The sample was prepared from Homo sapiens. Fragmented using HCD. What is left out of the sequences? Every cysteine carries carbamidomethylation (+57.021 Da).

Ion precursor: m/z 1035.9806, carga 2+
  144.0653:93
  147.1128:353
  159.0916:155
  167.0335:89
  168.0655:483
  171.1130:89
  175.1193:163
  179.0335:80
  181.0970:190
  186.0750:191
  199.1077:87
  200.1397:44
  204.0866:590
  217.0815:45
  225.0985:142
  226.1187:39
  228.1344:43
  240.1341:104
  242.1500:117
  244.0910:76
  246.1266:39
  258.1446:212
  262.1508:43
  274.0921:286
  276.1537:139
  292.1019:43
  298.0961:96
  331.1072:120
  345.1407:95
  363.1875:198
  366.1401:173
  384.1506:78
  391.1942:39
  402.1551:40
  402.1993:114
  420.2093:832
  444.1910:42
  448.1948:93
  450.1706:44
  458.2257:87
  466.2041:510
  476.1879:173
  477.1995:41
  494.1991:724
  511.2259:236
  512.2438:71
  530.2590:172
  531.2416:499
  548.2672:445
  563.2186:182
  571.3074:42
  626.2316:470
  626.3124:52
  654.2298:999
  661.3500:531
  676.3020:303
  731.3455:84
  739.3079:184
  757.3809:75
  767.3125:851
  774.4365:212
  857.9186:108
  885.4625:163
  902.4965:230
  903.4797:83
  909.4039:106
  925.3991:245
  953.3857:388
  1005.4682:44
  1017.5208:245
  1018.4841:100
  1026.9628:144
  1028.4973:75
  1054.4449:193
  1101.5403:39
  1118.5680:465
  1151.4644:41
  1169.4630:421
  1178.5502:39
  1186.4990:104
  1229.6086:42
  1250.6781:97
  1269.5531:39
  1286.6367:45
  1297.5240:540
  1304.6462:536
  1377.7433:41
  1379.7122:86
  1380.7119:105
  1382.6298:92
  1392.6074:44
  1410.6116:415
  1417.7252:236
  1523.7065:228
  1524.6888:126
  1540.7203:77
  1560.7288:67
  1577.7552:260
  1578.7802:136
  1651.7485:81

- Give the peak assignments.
    147.1128 y1
  159.0916 W immonium
  217.0815 int TD
  242.1500 int QL
  244.0910 int DQ
  258.1446 y2-H2O
  276.1537 y2
  298.0961 int HC
  345.1407 int TDQ
  363.1875 y3
  402.1993 y4-H2O
  420.2093 y4
  458.2257 int TDQL
  466.2041 a5
  476.1879 b5-H2O
  494.1991 b5
  530.2590 y5-H2O
  531.2416 y5-NH3
  548.2672 y5
  626.2316 a6
  654.2298 b6
  661.3500 y6
  767.3125 b7
  774.4365 y7
  857.9186 y14++
  885.4625 y8-NH3
  902.4965 y8
  925.3991 a8
  953.3857 b8
  1017.5208 y9
  1054.4449 b9
  1101.5403 y10-NH3
  1118.5680 y10
  1151.4644 b10-H2O
  1169.4630 b10
  1286.6367 y11-H2O
  1297.5240 b11
  1304.6462 y11
  1392.6074 b12-H2O
  1410.6116 b12
  1417.7252 y12
  1523.7065 b13
  1560.7288 y13-NH3
  1577.7552 y13
  1651.7485 b14

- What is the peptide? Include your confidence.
  (-17.03)-QSGTHCLWTDQLLQGSEK
Posterior probability: 0.99
Competing matches: n/a

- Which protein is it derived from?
  Metalloproteinase inhibitor 1 (TIMP1, P01033), residues 163 to 180.

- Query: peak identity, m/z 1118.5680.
  m/z 1118.5680 = y10; the last 10 residues (TDQLLQGSEK), charge 1+.